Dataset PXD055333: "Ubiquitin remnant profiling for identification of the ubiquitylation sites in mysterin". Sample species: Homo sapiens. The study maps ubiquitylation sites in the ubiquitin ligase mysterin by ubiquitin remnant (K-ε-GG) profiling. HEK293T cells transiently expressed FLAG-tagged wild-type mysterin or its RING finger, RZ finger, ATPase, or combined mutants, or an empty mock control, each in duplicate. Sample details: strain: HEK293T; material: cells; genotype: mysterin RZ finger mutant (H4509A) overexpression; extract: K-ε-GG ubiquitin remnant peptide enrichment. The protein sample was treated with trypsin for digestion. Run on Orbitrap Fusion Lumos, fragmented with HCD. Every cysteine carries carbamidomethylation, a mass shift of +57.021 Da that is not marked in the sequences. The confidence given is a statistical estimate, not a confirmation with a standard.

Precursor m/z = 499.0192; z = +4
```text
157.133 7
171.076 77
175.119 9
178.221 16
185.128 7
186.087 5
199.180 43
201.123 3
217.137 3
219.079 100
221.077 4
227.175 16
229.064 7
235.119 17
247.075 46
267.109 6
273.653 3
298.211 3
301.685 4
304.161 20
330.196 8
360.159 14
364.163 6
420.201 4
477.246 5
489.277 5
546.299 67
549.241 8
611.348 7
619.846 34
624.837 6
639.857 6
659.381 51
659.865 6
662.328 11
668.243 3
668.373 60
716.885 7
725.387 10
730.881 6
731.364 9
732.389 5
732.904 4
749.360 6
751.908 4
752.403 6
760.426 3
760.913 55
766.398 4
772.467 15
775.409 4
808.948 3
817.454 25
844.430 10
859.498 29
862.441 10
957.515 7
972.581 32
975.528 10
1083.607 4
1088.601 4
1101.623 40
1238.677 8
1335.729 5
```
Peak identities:
* 175.12 = y(1) +R
* 304.16 = y(2) +E
* 546.30 = y(3) +K(gg)
* 273.65 = y(3)²⁺
* 659.38 = y(4) +L
* 330.20 = y(4)²⁺
* 772.47 = y(5) +L
* 859.50 = y(6) +S
* 972.58 = y(7) +L
* 1101.62 = y(8) +E
* 1238.68 = y(9) +H
* 619.85 = y(9)²⁺
* 1335.73 = y(10) +P
* 668.37 = y(10)²⁺
* 725.39 = y(11)²⁺ +N
* 760.91 = y(12)²⁺ +A
* 817.45 = y(13)²⁺ +L
* 247.08 = b(2) +DM
* 360.16 = b(3) +L
* 1083.61 = y(8)-H2O
* 659.87 = y(10)-NH3²⁺
* 716.89 = y(11)-NH3²⁺
* 751.91 = y(12)-H2O²⁺
* 752.40 = y(12)-NH3²⁺
* 808.95 = y(13)-NH3²⁺
* 229.06 = b(2)-H2O
* 219.08 = a(2)
* 157.13 = internal-LA-CO
* 185.13 = internal-LA
* 186.09 = internal-AN
* 199.18 = internal-LL-CO
* 201.12 = internal-LS
* 227.18 = internal-LL
* 235.12 = internal-PH
* 267.11 = internal-HE
* 298.21 = internal-LLA
* 364.16 = internal-PHE
* 420.20 = internal-ANPH
* 477.25 = internal-PHEL
Potential peptides:
1. DMLLANPHELSLLK(gg)ER | 0.99
Molecular formula: C86H145N25O27S
Precursor error: +0.7 ppm
Backbone bonds with an ion: 14 of 15
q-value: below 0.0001
Protein match: Protein DDI1 homolog 2 (DDI2, Q5TDH0)
Protein positions: 140-155
Species: Homo sapiens
Precursor neutral mass: 1992.048 Da